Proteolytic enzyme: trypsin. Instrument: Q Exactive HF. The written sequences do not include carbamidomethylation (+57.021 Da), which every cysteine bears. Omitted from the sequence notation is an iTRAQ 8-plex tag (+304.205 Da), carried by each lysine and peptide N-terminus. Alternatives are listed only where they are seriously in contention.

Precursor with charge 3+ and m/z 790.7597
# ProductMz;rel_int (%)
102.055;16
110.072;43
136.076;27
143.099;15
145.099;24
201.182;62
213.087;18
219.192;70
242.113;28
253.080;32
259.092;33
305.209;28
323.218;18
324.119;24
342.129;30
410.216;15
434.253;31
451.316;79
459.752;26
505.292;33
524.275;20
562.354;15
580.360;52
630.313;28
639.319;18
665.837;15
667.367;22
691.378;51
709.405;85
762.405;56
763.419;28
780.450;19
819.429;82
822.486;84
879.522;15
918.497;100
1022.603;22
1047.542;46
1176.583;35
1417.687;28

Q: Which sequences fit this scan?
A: EAWAGVEETASLIEEK 99%

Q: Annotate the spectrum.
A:
mz,ion
918.497,b6
709.405,y3
822.486,y4
819.429,b5
451.316,y1
762.405,b4
580.360,y2
691.378,b3
1047.542,b7
1176.583,b8
505.292,b2
259.092,internal EE
434.253,b1
1417.687,b11-H2O
1022.603,y6
102.055,imm E
562.354,y2-H2O